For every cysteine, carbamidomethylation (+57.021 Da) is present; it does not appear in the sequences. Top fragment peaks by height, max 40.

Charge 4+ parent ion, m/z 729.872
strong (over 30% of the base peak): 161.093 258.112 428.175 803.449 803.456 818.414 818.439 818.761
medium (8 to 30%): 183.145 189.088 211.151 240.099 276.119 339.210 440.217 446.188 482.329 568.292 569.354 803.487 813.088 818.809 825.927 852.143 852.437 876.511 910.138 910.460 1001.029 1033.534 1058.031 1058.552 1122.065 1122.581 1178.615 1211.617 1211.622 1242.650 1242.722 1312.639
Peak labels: 803.45: y7+, 1242.65: y11+, 1058.03: y18++, 1122.07: y19++, 1178.62: y20++, 818.44: y21+++, 910.14: y24+++, 189.09: b2+, 276.12: b3+, 1312.64: y23-NH3++, 258.11: b3-H2O+, 446.19: b5-H2O+, 161.09: a2+, 440.22: internal PLND
Ranking:
1. TSSSTPLQDNYRPVQPLNDPHSPLPR, probability 0.90
Modifications: none
Calculated monoisotopic mass: 2915.4526 Da
Intensity explained: 41%
Bond coverage: 8 of 25
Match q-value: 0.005
From protein: Carbonic anhydrase 6 (T265_11881, A0A074YXB9)
Taxon: Opisthorchis viverrini

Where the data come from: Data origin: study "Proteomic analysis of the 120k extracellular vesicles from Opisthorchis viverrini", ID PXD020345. The sample material stems from Opisthorchis viverrini. The study characterises the proteome of purified 120k extracellular vesicles secreted by adult Opisthorchis viverrini liver flukes. The vesicles were split by sequential extraction into surface peptides released by trypsin shaving, intravesicular cargo proteins and membrane proteins. Cargo and membrane proteins were each run on a gel and cut into five slices. The sample: material: 120k extracellular vesicles from adult worm excretory/secretory products; medium: RPMI 1640 with 1% glucose; fraction: gel slice 3. Peptides were produced with trypsin as the protease. Which instrument? TripleTOF 6600.